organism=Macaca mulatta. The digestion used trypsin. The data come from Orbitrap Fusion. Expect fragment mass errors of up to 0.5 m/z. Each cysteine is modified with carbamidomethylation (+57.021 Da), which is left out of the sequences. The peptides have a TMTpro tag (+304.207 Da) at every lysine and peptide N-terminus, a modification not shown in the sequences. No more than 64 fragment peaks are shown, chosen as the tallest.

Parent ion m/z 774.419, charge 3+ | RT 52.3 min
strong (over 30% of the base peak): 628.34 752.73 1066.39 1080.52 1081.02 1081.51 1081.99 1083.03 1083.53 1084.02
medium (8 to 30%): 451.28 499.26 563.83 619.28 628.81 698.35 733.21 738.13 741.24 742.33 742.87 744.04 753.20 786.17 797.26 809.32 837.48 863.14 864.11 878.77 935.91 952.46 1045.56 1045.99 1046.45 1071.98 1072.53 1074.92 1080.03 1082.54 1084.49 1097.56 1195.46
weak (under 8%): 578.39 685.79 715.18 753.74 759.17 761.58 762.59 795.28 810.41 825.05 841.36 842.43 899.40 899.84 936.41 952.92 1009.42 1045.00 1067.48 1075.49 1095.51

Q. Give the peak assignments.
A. 451.28 -> y1+; 499.26 -> y3++; 563.83 -> y4++; 578.39 -> b2+; 628.34 -> y5++; 685.79 -> y6++; 738.13 -> b3+; 742.87 -> y7++; 837.48 -> b4+; 935.91 -> b10++; 952.46 -> y10++; 1066.39 -> b6+; 1067.48 -> b6+ M+1; 1195.46 -> b7+

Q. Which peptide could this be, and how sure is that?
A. {"LCCVNDEENKK": "99%"}

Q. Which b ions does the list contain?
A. b2, b3, b4, b6, b7 and b10.

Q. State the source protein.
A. Beta-defensin (EGK_02552, A0A8J8XVF9), residues 51 to 61.

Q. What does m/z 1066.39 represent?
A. The peak at m/z 1066.39 is b6+: the first 6 residues (LCCVND), charge 1+.